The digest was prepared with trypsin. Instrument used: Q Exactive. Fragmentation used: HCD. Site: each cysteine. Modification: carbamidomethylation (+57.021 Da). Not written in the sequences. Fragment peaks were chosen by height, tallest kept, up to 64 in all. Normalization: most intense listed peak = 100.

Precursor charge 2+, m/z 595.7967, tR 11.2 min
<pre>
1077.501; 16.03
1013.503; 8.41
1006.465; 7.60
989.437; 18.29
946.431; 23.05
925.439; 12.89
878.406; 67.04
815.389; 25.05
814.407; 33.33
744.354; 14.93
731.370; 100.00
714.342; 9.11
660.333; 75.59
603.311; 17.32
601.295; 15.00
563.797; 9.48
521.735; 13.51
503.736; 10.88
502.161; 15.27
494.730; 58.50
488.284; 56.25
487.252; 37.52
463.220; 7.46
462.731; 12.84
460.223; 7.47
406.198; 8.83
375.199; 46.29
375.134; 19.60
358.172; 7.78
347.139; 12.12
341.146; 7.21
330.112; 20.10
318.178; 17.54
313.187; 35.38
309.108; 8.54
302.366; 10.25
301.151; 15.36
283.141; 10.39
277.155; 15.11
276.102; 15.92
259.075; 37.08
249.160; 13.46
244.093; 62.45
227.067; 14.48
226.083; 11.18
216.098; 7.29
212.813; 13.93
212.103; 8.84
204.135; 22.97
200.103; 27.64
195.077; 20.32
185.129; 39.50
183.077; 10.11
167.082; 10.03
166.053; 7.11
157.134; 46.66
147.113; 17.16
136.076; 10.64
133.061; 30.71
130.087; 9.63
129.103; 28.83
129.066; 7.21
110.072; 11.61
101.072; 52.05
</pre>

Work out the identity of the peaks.
101.072 [imm. Q], 129.066 [AG internal], 129.103 [y1-H2O], 130.087 [y1-NH3], 147.113 [y1], 157.134 [a2], 185.129 [b2], 200.103 [AQ internal], 204.135 [y2], 244.093 [AGD internal], 276.102 [QM(ox) internal], 301.151 [y3-NH3], 313.187 [b3], 318.178 [y3], 347.139 [AQM(ox) internal], 358.172 [y4-NH3], 375.199 [y4], 460.223 [b4], 488.284 [y5], 494.730 [y10-H2O 2+], 503.736 [y10 2+], 563.797 [parent-CH4SO 2+], 603.311 [y6], 660.333 [y7], 714.342 [y8-NH3], 731.370 [y8], 814.407 [y9-CH4SO], 878.406 [y9], 989.437 [y10-NH3], 1006.465 [y10], 1013.503 [y11-CH4SO], 1077.501 [y11]

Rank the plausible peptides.
IAQM(ox)AGDLGNGK
Confidence in the match: 0.99

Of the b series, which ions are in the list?
b2, b3 and b4.

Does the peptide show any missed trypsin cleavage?
There are none.

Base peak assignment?
Ion: y8. m/z: 731.370. Corresponds to the last 8 residues (AGDLGNGK), charge 1+.

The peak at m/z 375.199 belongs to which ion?
That peak, m/z 375.199, is y4: the last 4 residues (GNGK), charge 1+.